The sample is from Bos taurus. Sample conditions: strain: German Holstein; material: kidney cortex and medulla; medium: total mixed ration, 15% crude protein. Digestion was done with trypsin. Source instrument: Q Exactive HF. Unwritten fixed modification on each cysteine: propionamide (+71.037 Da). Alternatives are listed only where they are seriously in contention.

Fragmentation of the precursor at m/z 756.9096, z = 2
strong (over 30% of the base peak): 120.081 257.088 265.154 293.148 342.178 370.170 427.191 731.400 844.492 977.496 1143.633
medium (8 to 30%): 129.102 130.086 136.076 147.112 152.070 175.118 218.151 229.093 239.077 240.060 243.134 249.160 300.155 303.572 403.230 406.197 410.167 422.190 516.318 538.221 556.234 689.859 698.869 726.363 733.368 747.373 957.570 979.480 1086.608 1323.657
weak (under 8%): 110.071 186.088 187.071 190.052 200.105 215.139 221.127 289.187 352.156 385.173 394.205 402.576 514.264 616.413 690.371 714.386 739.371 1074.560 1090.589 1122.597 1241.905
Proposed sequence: (fo)-NNLGELINTLNAAK
Confidence: 85%
Other contenders: none of these (15%)
Modifications: formylation on the N-terminus; Intensity explained: 58%; Bonds covered: 11 of 13; Protein: Triosephosphate isomerase (TPI1, Q5E956); Protein positions: 20-33; Protein's organism: Bos taurus; Order not fixed by the main ion series: N1-N2, N8-T9
Ions assigned: 129.102 (y1-H2O); 130.086 (y1-NH3); 147.112 (y1); 186.088 (int NA); 187.071 (int GE); 215.139 (int TL); 218.151 (y2); 229.093 (a2); 239.077 (b2-H2O); 240.060 (b2-NH3); 243.134 (int EL); 257.088 (b2); 289.187 (y3); 300.155 (int LGE); 342.178 (a3); 352.156 (b3-H2O); 370.170 (b3); 403.230 (y4); 410.167 (b4-NH3); 427.191 (b4); 516.318 (y5); 538.221 (b5-H2O); 556.234 (b5); 731.400 (y7); 844.492 (y8); 957.570 (y9); 979.480 (b9-H2O); 1086.608 (y10); 1143.633 (y11)